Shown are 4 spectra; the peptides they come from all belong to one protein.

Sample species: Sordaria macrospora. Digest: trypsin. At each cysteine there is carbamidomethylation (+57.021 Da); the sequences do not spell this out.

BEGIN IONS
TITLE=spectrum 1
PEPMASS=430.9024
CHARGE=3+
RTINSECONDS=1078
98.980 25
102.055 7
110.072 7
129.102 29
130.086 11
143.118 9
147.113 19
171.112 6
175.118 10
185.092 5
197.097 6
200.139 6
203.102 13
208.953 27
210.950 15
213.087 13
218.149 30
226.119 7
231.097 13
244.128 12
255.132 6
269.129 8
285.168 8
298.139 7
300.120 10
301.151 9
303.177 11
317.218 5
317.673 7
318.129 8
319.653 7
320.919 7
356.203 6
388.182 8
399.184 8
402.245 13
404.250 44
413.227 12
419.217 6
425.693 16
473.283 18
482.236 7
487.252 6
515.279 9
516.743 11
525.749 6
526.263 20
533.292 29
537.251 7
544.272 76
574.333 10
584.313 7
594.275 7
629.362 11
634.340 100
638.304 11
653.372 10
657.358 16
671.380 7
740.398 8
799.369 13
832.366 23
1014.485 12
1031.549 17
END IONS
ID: KDGVSGITESVAK (very strong, 99%)
Peak labels: [(102.055, "E immonium"), (129.102, "y1-H2O"), (130.086, "y1-NH3"), (143.118, "internal GI-CO"), (147.113, "y1"), (171.112, "internal GI"), (200.139, "y2-H2O"), (203.102, "internal TE-CO"), (213.087, "internal TE-H2O"), (218.149, "y2"), (226.119, "b2-H2O"), (231.097, "internal TE"), (244.128, "b2"), (300.120, "internal TES-H2O"), (301.151, "b3"), (317.218, "y3"), (317.673, "y6²⁺"), (318.129, "internal TES"), (404.250, "y4"), (487.252, "b5"), (515.279, "y5-H2O"), (526.263, "b6-H2O"), (533.292, "y5"), (544.272, "b6"), (629.362, "a7"), (634.340, "y6"), (657.358, "b7"), (740.398, "b8-H2O")]

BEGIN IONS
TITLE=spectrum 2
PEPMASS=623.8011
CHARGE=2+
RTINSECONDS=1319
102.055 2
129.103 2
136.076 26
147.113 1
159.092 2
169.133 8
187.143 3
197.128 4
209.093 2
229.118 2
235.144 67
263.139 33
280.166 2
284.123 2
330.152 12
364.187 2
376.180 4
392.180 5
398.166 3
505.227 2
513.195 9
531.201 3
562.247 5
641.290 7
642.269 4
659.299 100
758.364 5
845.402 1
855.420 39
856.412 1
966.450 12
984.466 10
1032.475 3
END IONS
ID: YVEPVPGENDK (very strong, 99%)
Peak labels: [(102.055, "E immonium"), (129.103, "y1-H2O"), (136.076, "Y immonium"), (147.113, "y1"), (169.133, "internal PV-CO"), (197.128, "internal PV"), (229.118, "internal VE"), (235.144, "a2"), (263.139, "b2"), (284.123, "internal PGE"), (330.152, "y6²⁺"), (364.187, "a3"), (376.180, "y3"), (392.180, "b3"), (398.166, "internal PGEN"), (505.227, "y4"), (513.195, "internal PGEND"), (562.247, "y5"), (641.290, "y6-H2O"), (642.269, "y6-NH3"), (659.299, "y6"), (758.364, "y7"), (855.420, "y8"), (966.450, "y9-H2O"), (984.466, "y9")]

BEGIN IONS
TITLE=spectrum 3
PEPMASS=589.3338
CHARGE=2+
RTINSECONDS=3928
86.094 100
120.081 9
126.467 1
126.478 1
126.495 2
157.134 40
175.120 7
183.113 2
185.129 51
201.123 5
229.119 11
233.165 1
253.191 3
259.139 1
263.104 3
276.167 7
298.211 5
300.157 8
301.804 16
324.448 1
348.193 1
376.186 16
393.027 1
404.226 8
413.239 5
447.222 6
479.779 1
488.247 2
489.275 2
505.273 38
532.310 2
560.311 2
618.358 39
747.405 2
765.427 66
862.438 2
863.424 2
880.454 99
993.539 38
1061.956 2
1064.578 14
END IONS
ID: LAIDFLTQTR (very strong, 99%)
Peak labels: [(120.081, "F immonium"), (157.134, "a2"), (175.120, "y1"), (185.129, "b2"), (201.123, "internal ID-CO"), (229.119, "internal ID"), (259.139, "y2-NH3"), (263.104, "internal DF"), (276.167, "y2"), (298.211, "b3"), (300.157, "internal AID"), (376.186, "internal IDF"), (404.226, "y3"), (413.239, "b4"), (447.222, "internal AIDF"), (488.247, "y4-NH3"), (489.275, "internal IDFL"), (505.273, "y4"), (532.310, "a5"), (560.311, "b5"), (618.358, "y5"), (765.427, "y6"), (862.438, "y7-H2O"), (863.424, "y7-NH3"), (880.454, "y7"), (993.539, "y8"), (1064.578, "y9")]

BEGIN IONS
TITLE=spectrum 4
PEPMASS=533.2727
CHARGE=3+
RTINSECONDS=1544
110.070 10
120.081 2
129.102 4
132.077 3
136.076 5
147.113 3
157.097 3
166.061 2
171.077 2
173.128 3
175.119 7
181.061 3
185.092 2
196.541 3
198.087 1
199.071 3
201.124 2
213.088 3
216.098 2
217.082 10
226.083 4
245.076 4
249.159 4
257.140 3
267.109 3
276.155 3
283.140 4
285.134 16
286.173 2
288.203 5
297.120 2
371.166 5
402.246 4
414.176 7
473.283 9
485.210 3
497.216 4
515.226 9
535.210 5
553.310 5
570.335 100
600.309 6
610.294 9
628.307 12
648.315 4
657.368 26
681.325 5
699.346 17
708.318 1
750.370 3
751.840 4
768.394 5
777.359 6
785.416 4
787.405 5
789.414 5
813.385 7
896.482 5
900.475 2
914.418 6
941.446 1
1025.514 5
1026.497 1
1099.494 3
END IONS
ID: FHETLANQSPANIR (very strong, 99%)
Peak labels: [(110.070, "H immonium"), (120.081, "F immonium"), (157.097, "internal SP-CO"), (175.119, "y1"), (185.092, "internal SP"), (198.087, "internal QS-H2O"), (216.098, "internal QS"), (257.140, "a2"), (267.109, "internal HE"), (283.140, "internal PAN"), (285.134, "b2"), (288.203, "y2"), (402.246, "y3"), (414.176, "b3"), (473.283, "y4"), (497.216, "b4-H2O"), (515.226, "b4"), (553.310, "y5-NH3"), (570.335, "y5"), (600.309, "a5"), (610.294, "b5-H2O"), (628.307, "b5"), (657.368, "y6"), (699.346, "b6"), (768.394, "y7-NH3"), (785.416, "y7"), (813.385, "b7"), (941.446, "b8")]

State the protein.
CRAL-TRIO domain-containing protein (SMACR_05913, A0A8S8ZZF9).

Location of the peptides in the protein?
FHETLANQSPANIR (277-290), LAIDFLTQTR (368-377), YVEPVPGENDK (530-540), KDGVSGITESVAK (628-640).

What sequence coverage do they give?
That is 48 of 652 residues, so 7%.